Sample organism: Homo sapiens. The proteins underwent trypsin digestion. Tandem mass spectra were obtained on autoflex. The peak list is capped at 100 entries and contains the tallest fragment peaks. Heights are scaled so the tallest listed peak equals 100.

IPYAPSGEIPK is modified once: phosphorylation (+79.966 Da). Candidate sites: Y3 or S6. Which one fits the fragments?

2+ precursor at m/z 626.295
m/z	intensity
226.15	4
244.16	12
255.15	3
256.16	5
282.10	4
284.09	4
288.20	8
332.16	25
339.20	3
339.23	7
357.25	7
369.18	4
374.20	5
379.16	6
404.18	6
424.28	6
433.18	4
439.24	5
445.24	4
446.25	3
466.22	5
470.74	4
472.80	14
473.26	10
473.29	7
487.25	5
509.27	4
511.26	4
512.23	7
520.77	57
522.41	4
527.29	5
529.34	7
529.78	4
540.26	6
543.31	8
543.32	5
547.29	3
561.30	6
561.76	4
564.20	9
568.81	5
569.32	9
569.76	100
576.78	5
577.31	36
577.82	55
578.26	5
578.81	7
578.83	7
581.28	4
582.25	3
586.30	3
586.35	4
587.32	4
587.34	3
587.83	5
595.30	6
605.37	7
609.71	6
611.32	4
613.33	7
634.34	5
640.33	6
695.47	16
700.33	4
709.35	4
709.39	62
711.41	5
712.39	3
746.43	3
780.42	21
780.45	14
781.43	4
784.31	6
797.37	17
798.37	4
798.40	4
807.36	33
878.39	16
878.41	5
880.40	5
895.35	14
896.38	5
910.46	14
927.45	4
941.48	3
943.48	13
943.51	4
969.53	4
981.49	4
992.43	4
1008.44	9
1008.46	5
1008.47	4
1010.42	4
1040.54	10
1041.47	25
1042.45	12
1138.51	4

So it is S6: IPYAPS(+79.97)GEIPK. Supporting ion data: y7²⁺ at 404.18, y7 at 807.36 and y8 at 878.39. Fit: S6, not Y3.

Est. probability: 0.99
Matched peaks: y2-H2O at 226.15, y2 at 244.16, y3-H2O at 339.23, y3 at 357.25, b3 at 374.20, y7²⁺ at 404.18, b4 at 445.24, y9-H2O²⁺ at 512.23, y10-H3PO4²⁺ at 520.77, y5 at 543.31, int(PS(+79.97)GEI) at 564.20, y10²⁺ at 569.76, prec-H3PO4²⁺ at 577.31, b6-H3PO4 at 611.32, y7-H3PO4 at 709.39, y8-H3PO4 at 780.42, b8-H3PO4 at 797.37, y7 at 807.36, y8 at 878.39, b8 at 895.35, b9-H3PO4 at 910.46, y9-H3PO4 at 943.48, b9 at 1008.44, y10-H3PO4 at 1040.54, y9 at 1041.47, y10 at 1138.51